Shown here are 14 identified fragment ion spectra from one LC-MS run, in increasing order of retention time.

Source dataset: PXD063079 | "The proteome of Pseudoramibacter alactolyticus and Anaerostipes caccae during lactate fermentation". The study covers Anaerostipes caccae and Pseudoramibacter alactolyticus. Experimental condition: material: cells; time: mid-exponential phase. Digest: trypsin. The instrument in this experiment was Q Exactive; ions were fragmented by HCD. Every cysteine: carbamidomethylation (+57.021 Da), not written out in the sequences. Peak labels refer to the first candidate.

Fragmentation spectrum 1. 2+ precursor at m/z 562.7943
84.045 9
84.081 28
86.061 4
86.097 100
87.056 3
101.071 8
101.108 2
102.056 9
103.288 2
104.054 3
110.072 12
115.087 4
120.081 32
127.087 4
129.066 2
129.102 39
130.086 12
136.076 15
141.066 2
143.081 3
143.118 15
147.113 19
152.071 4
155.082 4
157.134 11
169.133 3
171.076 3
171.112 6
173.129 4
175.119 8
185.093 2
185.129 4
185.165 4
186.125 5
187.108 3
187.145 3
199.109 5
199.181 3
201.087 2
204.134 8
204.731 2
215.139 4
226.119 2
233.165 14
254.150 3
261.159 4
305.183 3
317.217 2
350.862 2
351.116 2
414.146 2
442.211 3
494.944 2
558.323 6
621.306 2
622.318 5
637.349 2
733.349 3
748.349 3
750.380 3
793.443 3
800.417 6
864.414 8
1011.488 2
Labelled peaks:
147.113  y1 +K
204.134  y2 +G
305.183  y3 +T
622.318  y6 +GM[Oxidation]I
750.380  y7 +Q
864.414  y8 +N
1011.488  y9 +F
261.159  b2 +LF
129.102  y1-H2O
130.086  y1-NH3
186.125  y2-H2O
187.108  y2-NH3
558.323  y6-CH4SO
733.349  y7-NH3
233.165  a2
187.145  internal-IT-CO
215.139  internal-IT
84.045  immonium Q-NH3
84.081  immonium K-NH3
86.097  immonium L/I
87.056  immonium N
101.071  immonium Q
101.108  immonium K
104.054  immonium M
120.081  immonium F
Possible identities:
  LFNQGM[Oxidation]ITGK (99%)
Monoisotopic mass: 1123.5696 Da | Share of listed intensity explained: 65%

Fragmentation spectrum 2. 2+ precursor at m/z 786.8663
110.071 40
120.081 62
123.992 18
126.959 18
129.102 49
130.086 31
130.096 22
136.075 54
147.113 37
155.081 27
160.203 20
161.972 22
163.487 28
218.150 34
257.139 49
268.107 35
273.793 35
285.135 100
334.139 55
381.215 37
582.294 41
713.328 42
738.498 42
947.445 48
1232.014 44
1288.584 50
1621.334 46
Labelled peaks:
147.113  y1 +K
218.150  y2 +A
381.215  y3 +Y
582.294  y5 +SN
947.445  y8 +YMA
1288.584  y11 +NNL
713.328  y12(2+) +H
285.135  b2 +FH
129.102  y1-H2O
130.086  y1-NH3
257.139  a2
110.071  immonium H
120.081  immonium F
136.075  immonium Y
Possible identities:
  FHNNLYMASNYAK (99%)
Monoisotopic mass: 1571.7191 Da | Share of listed intensity explained: 62%

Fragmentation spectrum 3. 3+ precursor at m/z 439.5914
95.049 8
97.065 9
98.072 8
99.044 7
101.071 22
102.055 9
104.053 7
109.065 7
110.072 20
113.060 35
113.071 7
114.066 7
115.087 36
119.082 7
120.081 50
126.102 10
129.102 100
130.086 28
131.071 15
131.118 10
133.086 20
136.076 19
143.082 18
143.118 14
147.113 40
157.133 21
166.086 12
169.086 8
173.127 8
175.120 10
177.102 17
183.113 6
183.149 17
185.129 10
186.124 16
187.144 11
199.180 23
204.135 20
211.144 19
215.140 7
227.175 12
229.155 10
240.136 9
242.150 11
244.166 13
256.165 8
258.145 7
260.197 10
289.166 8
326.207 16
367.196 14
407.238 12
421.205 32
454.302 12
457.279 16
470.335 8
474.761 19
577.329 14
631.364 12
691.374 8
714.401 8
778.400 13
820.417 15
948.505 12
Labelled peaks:
147.113  y1 +K
204.135  y2 +G
367.196  y3 +Y
577.329  y5 +PL
289.166  y5(2+)
691.374  y6 +N
820.417  y7 +E
948.505  y8 +K
474.761  y8(2+)
143.082  b2 +AA
256.165  b3 +L
129.102  y1-H2O
130.086  y1-NH3
186.124  y2-H2O
115.087  a2
102.055  immonium E
136.076  immonium Y
Possible identities:
  AALIKENPLYGK (99%)
Monoisotopic mass: 1315.7500 Da | Share of listed intensity explained: 38%

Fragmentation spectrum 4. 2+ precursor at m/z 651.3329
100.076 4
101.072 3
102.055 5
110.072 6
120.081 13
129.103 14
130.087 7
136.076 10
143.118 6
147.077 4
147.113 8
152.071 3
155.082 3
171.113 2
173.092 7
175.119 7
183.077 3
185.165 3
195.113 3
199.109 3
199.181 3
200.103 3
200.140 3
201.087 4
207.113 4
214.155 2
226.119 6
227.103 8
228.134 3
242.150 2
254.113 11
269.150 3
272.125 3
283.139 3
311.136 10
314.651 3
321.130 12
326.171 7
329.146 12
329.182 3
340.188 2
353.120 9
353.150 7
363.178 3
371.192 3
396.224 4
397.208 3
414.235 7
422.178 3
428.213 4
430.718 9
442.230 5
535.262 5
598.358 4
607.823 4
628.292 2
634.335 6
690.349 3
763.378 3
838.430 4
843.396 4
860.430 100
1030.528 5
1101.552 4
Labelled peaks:
175.119  y1 +R
422.178  y3 +SC
535.262  y4 +I
634.335  y5 +V
763.378  y6 +E
860.430  y7 +P
430.718  y7(2+)
1030.528  y9 +GI
201.087  b2 +EA
272.125  b3 +A
329.146  b4 +G
442.230  b5 +I
843.396  y7-NH3
183.077  b2-H2O
254.113  b3-H2O
311.136  b4-H2O
102.055  a1
173.092  a2
414.235  a5
143.118  internal-GI-CO
171.113  internal-GI
199.109  internal-PE-CO
200.103  internal-AAG
227.103  internal-PE
242.150  internal-AGI
326.171  internal-PEV
340.188  internal-IPE
397.208  internal-GIPE
Possible identities:
  EAAGIPEVISCR (99%)
Monoisotopic mass: 1300.6445 Da | Share of listed intensity explained: 58%

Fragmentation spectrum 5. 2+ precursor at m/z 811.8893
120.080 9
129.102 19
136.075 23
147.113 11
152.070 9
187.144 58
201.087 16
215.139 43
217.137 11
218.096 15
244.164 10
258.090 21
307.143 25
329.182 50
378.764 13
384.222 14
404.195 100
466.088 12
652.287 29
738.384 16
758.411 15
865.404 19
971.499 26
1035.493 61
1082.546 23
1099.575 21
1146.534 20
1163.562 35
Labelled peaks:
147.113  y1 +K
307.143  y2 +C
404.195  y3 +P
652.287  y5 +TM[Oxidation]
865.404  y7 +NV
1035.493  y9 +GL
1163.562  y10 +Q
215.139  b2 +TL
329.182  b3 +N
971.499  b9
129.102  y1-H2O
1146.534  y10-NH3
187.144  a2
258.090  internal-PC
384.222  internal-GLNV
Possible identities:
  TLNMQGLNVTM[Oxidation]PCK (99%)
Monoisotopic mass: 1621.7626 Da | Share of listed intensity explained: 73%

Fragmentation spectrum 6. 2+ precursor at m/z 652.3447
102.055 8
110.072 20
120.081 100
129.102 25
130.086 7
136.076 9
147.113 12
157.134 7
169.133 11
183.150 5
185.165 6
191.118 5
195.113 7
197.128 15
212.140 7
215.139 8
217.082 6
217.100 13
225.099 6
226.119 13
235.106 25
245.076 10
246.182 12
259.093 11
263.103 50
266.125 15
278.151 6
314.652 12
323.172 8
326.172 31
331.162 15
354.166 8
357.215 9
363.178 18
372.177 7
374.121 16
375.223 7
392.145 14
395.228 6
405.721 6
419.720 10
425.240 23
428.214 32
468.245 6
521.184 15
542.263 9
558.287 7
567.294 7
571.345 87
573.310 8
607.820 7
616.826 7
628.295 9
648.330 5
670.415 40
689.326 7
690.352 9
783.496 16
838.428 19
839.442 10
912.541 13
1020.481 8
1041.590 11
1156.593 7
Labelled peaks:
147.113  y1 +K
246.182  y2 +V
375.223  y3 +E
571.345  y5 +PV
670.415  y6 +V
783.496  y7 +I
912.541  y8 +E
1041.590  y9 +E
263.103  b2 +FD
392.145  b3 +E
521.184  b4 +E
129.102  y1-H2O
130.086  y1-NH3
357.215  y3-H2O
235.106  a2
169.133  internal-VP-CO
197.128  internal-VP
217.082  internal-DE-CO
245.076  internal-DE
259.093  internal-EE
326.172  internal-PVE
354.166  internal-EEI-H2O
372.177  internal-EEI
374.121  internal-DEE
425.240  internal-VPVE
102.055  immonium E
120.081  immonium F
Possible identities:
  FDEEIVPVEVK (99%)
Monoisotopic mass: 1302.6707 Da | Share of listed intensity explained: 62%

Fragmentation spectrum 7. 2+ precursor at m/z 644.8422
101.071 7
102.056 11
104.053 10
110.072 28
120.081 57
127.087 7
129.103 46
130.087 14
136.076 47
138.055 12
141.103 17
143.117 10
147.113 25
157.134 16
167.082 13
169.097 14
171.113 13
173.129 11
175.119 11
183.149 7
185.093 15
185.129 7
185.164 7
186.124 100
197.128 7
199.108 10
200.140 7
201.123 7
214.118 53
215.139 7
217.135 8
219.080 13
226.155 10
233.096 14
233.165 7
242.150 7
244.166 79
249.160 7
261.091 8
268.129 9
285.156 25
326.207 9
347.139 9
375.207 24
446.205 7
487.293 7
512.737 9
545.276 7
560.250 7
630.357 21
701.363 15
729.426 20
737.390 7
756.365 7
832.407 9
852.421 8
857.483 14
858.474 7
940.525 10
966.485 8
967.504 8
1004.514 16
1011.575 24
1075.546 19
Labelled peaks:
147.113  y1 +K
244.166  y2 +P
375.207  y3 +M
630.357  y6 +AAI
729.426  y7 +V
857.483  y8 +Q
1004.514  y9 +M[Oxidation]
1075.546  y10 +A
214.118  b2 +NV
285.156  b3 +A
560.250  b5 +M[Oxidation]Q
129.103  y1-H2O
130.087  y1-NH3
226.155  y2-H2O
940.525  y9-CH4SO
268.129  b3-NH3
737.390  b8-CH4SO
186.124  a2
143.117  internal-VA-CO
157.134  internal-AI-CO
171.113  internal-VA
185.129  internal-AI
219.080  internal-AM[Oxidation]
242.150  internal-VAA
347.139  internal-AM[Oxidation]Q
446.205  internal-VAM[Oxidation]Q
101.071  immonium Q
104.053  immonium M
Possible identities:
  NVAM[Oxidation]QVAAIMPK (99%)
Monoisotopic mass: 1287.6679 Da | Share of listed intensity explained: 57%

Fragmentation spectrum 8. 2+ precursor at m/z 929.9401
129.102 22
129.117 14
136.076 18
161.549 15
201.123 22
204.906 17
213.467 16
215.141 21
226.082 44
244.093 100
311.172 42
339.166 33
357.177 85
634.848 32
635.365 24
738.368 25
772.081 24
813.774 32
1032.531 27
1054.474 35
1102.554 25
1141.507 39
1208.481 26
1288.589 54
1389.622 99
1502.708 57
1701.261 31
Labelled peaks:
738.368  y6
1054.474  y9 +SND
1141.507  y10 +S
1389.622  y12 +TF
1502.708  y13 +I
244.093  b2 +EN
357.177  b3 +I
129.102  y1-H2O
226.082  b2-H2O
339.166  b3-H2O
215.141  internal-IT
136.076  immonium Y
Possible identities:
  ENIITFSSNDYVDDVK (90%)
Monoisotopic mass: 1857.8632 Da | Share of listed intensity explained: 59%

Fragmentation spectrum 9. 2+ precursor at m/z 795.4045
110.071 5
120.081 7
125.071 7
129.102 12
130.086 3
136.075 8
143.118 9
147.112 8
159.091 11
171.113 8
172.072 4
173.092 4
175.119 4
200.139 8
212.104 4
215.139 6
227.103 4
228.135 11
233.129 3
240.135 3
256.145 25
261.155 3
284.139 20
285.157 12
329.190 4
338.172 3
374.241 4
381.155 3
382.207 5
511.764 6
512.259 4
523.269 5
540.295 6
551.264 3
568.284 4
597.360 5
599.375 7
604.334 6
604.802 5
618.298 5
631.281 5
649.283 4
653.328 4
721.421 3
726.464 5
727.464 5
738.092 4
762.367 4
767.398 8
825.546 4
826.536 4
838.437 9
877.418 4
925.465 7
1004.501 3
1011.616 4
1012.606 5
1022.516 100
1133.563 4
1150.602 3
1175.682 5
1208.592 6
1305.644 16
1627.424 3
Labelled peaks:
147.112  y1 +K
261.155  y3 +GG
374.241  y4 +L
604.334  y6 +TE
767.398  y7 +Y
838.437  y8 +A
925.465  y9 +S
1022.516  y10 +P
511.764  y10(2+)
1208.592  y11 +W
604.802  y11(2+)
1305.644  y12 +P
653.328  y12(2+)
171.113  b2 +GL
285.157  b3 +N
382.207  b4 +P
568.284  b5 +W
129.102  y1-H2O
130.086  y1-NH3
1004.501  y10-H2O
551.264  b5-NH3
143.118  a2
540.295  a5
200.139  internal-LN-CO
212.104  internal-NP
228.135  internal-LN
256.145  internal-PW-CO
284.139  internal-PW
649.283  internal-PSAYTE
136.075  immonium Y
159.091  immonium W
Possible identities:
  GLNPWPSAYTELGGK (99%)
Monoisotopic mass: 1588.7886 Da | Share of listed intensity explained: 70%

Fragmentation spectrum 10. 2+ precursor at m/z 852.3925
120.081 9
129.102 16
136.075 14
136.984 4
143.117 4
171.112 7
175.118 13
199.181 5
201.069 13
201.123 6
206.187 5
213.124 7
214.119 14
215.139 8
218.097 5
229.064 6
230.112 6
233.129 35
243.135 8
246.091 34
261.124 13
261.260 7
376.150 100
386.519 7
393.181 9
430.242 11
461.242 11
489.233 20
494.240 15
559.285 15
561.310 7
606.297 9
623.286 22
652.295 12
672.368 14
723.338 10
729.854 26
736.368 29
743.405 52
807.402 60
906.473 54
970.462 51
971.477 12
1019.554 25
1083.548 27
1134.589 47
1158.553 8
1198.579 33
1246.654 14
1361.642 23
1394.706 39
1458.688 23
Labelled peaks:
175.118  y1 +R
494.240  y4 +TAM[Oxidation]
623.286  y5 +E
736.368  y6 +L
807.402  y7 +A
970.462  y8 +Y
1083.548  y9 +L
1198.579  y10 +D
1361.642  y11 +Y
1458.688  y12 +P
729.854  y12(2+)
246.091  b2 +MN
430.242  y4-CH4SO
559.285  y5-CH4SO
672.368  y6-CH4SO
743.405  y7-CH4SO
906.473  y8-CH4SO
1019.554  y9-CH4SO
1394.706  y12-CH4SO
229.064  b2-NH3
218.097  a2
376.150  internal-PYD
489.233  internal-PYDL
652.295  internal-PYDLY
723.338  internal-PYDLYA
136.075  immonium Y
Possible identities:
  MNPYDLYALETAM[Oxidation]R (99%)
Monoisotopic mass: 1702.7695 Da | Share of listed intensity explained: 72%

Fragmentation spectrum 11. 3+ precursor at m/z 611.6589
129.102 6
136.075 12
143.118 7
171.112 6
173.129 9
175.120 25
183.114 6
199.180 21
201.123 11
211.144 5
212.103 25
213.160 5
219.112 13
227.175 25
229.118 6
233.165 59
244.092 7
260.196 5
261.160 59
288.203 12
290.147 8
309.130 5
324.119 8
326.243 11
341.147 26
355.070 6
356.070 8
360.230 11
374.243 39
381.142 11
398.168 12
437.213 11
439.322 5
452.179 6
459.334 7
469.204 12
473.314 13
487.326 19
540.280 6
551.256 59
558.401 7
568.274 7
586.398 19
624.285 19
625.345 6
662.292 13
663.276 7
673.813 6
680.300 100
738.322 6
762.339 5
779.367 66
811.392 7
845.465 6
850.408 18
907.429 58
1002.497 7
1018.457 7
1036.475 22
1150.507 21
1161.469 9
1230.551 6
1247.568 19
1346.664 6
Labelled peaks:
175.120  y1 +R
290.147  y2 +D
437.213  y3 +F
219.112  y3(2+)
551.256  y4 +N
680.300  y5 +E
779.367  y6 +V
850.408  y7 +A
907.429  y8 +G
1036.475  y9 +E
1150.507  y10 +N
1247.568  y11 +P
624.285  y11(2+)
673.813  y12(2+) +V
261.160  b2 +FL
374.243  b3 +L
487.326  b4 +I
586.398  b5 +V
662.292  y5-H2O
663.276  y5-NH3
762.339  y6-NH3
1018.457  y9-H2O
1230.551  y11-NH3
233.165  a2
459.334  a4
558.401  a5
143.118  internal-AV-CO
171.112  internal-AV
199.180  internal-LL-CO
201.123  internal-VE-CO
212.103  internal-PN
213.160  internal-IV
227.175  internal-LL
229.118  internal-VE
244.092  internal-NE
326.243  internal-LIV
341.147  internal-PNE
398.168  internal-PNEG
469.204  internal-PNEGA
568.274  internal-PNEGAV
Possible identities:
  FLLIVPNEGAVENFDR (99%)
Monoisotopic mass: 1831.9468 Da | Share of listed intensity explained: 83%

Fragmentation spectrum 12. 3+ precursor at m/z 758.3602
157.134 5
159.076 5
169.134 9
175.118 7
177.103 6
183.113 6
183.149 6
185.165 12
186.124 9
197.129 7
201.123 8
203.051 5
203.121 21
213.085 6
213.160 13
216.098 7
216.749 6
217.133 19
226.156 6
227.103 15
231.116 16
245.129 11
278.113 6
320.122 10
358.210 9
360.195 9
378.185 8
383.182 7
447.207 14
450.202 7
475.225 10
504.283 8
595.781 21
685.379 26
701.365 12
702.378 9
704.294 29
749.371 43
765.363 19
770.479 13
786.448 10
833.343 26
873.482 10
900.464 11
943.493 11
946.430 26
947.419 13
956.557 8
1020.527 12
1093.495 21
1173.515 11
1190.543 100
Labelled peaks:
175.118  y1 +R
360.195  y3 +AN
475.225  y4 +D
704.294  y6 +ND
833.343  y7 +E
946.430  y8 +L
1093.495  y9 +F
1190.543  y10 +P
595.781  y10(2+)
231.116  b2 +MV
378.185  b3 +F
1173.515  y10-NH3
447.207  b4-H2O
203.121  a2
217.133  internal-PF-CO
245.129  internal-PF
358.210  internal-IPF
Possible identities:
  MVFSVATSM[Oxidation]IPFLENDDANR (99%)
Monoisotopic mass: 2272.0504 Da | Share of listed intensity explained: 50%

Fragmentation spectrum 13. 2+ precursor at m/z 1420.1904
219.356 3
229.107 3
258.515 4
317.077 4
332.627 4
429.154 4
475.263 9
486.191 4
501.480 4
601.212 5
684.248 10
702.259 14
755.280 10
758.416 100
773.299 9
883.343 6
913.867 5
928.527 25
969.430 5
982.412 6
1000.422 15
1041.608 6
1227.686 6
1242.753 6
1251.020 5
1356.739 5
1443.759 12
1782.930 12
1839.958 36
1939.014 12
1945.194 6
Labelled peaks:
475.263  y4
758.416  y7 +PSV
928.527  y9 +GI
1041.608  y10 +L
1227.686  y11 +W
1356.739  y12 +E
1443.759  y13 +S
1782.930  y16 +PEI
1839.958  y17 +G
1939.014  y18 +V
486.191  b5
601.212  b6 +D
702.259  b7 +T
773.299  b8 +A
1000.422  b10 +QV
684.248  b7-H2O
755.280  b8-H2O
883.343  b9-H2O
982.412  b10-H2O
Possible identities:
  [Gln->pyro-Glu]-QTTDGDTAQVGPEISEWLGIPSVSNVR (99%)
Monoisotopic mass: 2838.3672 Da | Share of listed intensity explained: 85%

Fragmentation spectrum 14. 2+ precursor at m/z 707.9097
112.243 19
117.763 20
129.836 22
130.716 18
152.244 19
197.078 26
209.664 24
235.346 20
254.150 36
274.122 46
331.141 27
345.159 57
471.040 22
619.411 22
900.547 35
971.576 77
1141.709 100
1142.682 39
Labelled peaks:
900.547  y8
971.576  y9 +A
1141.709  y11 +AV
274.122  b2 +IC
345.159  b3 +A
331.141  internal-CAV
Possible identities:
  ICAVADIISALIR (90%)
Monoisotopic mass: 1413.8014 Da | Share of listed intensity explained: 54%